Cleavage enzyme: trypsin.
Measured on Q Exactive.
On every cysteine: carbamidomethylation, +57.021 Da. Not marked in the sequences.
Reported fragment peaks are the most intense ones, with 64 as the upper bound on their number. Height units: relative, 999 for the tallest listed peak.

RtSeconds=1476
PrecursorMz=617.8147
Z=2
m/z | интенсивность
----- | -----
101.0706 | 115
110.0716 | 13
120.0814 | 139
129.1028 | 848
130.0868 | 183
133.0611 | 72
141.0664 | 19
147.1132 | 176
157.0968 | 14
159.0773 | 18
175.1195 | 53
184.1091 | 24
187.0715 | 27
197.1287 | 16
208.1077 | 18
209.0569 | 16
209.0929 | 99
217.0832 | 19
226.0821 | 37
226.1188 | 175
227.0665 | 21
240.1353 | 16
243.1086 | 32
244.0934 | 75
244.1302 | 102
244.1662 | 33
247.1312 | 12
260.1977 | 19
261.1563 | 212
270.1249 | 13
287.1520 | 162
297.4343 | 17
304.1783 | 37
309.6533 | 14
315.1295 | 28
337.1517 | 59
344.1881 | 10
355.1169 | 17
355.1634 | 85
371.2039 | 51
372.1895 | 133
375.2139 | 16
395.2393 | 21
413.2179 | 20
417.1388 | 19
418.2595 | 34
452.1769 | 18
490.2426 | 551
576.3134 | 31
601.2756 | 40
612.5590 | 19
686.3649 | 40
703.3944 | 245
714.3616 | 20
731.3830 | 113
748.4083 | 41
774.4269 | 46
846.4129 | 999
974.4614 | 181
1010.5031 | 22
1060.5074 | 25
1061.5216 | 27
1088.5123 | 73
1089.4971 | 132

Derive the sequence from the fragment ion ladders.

The precursor, m/z 617.8147 with charge state 2+, has neutral mass 1233.615 Da.

Beginning at a proton (1.007), read the b ions from the N-terminus:
b2 304.1783: +303.1710 = a gap that fits F + R (order open)
b3 375.2139: +71.0356 = A
b4 490.2426: +115.0287 = D
b6 731.3830: +241.1404 = a gap that fits L/I + Q (order open)
b7 846.4129: +115.0299 = D
b8 974.4614: +128.0485 = Q
b9 1088.5123: +114.0509 = N
Going from the last b ion to the whole peptide (MH+ minus water): 128.10 = K

Result: {303.1710}AD{241.1404}DQNK, incomplete where a mass is shown.

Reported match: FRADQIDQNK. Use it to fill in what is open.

Gap 303.1710 -> FR (303.170)
Gap 241.1404 -> QI (241.143)
Peptide mass: 1233.610 Da (calculated).

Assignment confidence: 99%
Peak labels:
101.07,Imm-Q
120.08,Imm-F
129.10,y(1)-H2O
130.09,y(1)-NH3
147.11,y(1)
159.08,int. AD-CO
187.07,int. AD
243.11,int. QN
244.09,int. DQ
244.13,y(2)-NH3
261.16,y(2)
287.15,b(2)-NH3
304.18,b(2)
309.65,b(5)++
315.13,int. ADQ
371.20,y(3)-H2O
372.19,y(3)-NH3
375.21,b(3)
490.24,b(4)
601.28,b(5)-NH3
703.39,a(6)
714.36,b(6)-NH3
731.38,b(6)
846.41,b(7)
974.46,b(8)
1088.51,b(9)